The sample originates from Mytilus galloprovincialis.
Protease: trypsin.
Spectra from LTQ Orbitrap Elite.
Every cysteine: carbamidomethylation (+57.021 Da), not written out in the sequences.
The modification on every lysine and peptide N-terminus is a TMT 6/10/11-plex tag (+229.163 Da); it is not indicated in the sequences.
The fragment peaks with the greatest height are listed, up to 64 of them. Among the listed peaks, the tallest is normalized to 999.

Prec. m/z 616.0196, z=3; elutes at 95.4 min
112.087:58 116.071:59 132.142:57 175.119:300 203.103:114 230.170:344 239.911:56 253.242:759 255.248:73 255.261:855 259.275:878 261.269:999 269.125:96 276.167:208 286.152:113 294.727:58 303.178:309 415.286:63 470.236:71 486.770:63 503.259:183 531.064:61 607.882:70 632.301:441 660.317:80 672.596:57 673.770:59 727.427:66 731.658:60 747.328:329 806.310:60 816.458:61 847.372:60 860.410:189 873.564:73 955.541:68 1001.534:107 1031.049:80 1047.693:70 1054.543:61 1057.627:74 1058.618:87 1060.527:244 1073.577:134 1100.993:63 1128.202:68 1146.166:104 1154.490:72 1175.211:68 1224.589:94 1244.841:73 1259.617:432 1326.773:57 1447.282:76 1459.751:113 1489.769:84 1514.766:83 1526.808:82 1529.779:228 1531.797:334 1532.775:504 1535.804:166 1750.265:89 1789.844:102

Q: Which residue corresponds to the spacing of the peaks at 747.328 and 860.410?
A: The peaks are 113.082 apart, matching leucine or isoleucine (L/I) with residue mass 113.084.

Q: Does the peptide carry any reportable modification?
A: No modifications to list.

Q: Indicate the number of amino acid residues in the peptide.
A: 12 amino acid residues.

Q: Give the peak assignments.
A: 175.12 [y1 +R], 303.18 [y2 +Q], 503.26 [y4 +AE], 632.30 [y5 +E], 747.33 [y6 +D], 860.41 [y7 +I], 1060.53 [y9 +SL], 1259.62 [y11 +AQ], 873.56 [b4], 607.88 [b7++ +LID], 286.15 [y2-NH3], 1326.77 [b8-NH3], 112.09 [immonium R-NH3], 230.17 [cleaved tag]

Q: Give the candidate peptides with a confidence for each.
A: KAQSLIDEAEQR, probability 99%

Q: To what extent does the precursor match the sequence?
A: Compared with the calculated m/z (616.0193), the error amounts to +0.4 ppm.

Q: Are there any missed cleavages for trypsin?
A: No cut occurred after K1, so the count is 1.

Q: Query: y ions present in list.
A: y1, y2, y4, y5, y6, y7, y9 and y11.